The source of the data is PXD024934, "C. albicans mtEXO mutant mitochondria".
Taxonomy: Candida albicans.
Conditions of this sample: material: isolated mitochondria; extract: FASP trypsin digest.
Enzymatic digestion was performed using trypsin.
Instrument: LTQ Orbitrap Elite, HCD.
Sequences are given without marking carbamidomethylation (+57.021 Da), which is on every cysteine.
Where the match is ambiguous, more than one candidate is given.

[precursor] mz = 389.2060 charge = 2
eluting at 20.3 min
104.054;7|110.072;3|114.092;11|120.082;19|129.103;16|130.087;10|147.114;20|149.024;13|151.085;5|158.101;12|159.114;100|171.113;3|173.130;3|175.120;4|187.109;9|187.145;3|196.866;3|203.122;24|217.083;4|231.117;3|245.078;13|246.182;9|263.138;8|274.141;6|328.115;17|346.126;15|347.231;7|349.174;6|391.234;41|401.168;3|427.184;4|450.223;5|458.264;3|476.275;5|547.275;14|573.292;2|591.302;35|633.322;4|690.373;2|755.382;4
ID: SVDETVK (0.99)
Modified residues: none
Formula: C32H56N8O14
Calculated monoisotopic mass: 776.3916 Da
Precursor mass error: +7.5 ppm
Intensity explained: 57%
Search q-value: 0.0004
Labelled peaks:
104.054;7 "?"|110.072;3 "?"|114.092;11 "?"|120.082;19 "?"|129.103;16 "y1-H2O"|130.087;10 "y1-NH3"|147.114;20 "y1"|149.024;13 "?"|151.085;5 "?"|158.101;12 "?"|159.114;100 "a2"|171.113;3 "?"|173.130;3 "?"|175.120;4 "?"|187.109;9 "b2"|187.145;3 "?"|196.866;3 "?"|203.122;24 "?"|217.083;4 "internal-DE-CO"|231.117;3 "?"|245.078;13 "internal-DE"|246.182;9 "y2"|263.138;8 "?"|274.141;6 "a3"|328.115;17 "internal-DET-H2O"|346.126;15 "internal-DET"|347.231;7 "y3"|349.174;6 "?"|391.234;41 "?"|401.168;3 "?"|427.184;4 "?"|450.223;5 "?"|458.264;3 "y4-H2O"|476.275;5 "y4"|547.275;14 "?"|573.292;2 "y5-H2O"|591.302;35 "y5"|633.322;4 "?"|690.373;2 "y6"|755.382;4 "?"